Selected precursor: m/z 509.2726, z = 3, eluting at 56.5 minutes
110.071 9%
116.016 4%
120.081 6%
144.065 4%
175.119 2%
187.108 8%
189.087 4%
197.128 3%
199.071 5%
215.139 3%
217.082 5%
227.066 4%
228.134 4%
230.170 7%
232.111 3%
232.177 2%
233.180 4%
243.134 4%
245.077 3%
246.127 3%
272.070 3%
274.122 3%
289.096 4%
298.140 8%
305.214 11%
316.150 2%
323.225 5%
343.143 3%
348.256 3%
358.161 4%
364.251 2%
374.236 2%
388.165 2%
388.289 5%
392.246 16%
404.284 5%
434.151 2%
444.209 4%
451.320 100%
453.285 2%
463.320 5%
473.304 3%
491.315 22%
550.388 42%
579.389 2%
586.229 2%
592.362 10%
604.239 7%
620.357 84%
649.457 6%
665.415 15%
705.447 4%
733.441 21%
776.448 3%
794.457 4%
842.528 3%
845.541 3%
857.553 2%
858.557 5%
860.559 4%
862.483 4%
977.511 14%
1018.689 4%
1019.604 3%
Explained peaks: 189.09 a2, 199.07 b2-H2O, 217.08 b2, 298.14 b3-H2O, 305.21 tag ion, 316.15 b3, 388.17 VQC[Carbamidomethyl] internal, 434.15 C[Carbamidomethyl]LC[Carbamidomethyl] internal, 444.21 b4, 451.32 y1, 550.39 y2, 586.23 b5-H2O, 604.24 b5, 649.46 y3
Proposed sequence: DTVQC[Carbamidomethyl]LC[Carbamidomethyl]VVK[TMTpro] (near certain)
Formula: C58[13C]7H113N15[15N]2O20S2
Error: -0.3 ppm
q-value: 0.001
Neutral mass: 1524.796 Da

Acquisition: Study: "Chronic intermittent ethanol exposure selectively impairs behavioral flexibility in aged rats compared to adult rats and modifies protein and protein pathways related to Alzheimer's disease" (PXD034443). The biological source of the sample is Rattus norvegicus. The sample: material: hippocampus; time: aged (70 weeks old at start); tmt mix: ethanol gavage and water gavage rats; fraction: 19. Protein cleavage by trypsin. The peptides were measured on Q Exactive HF.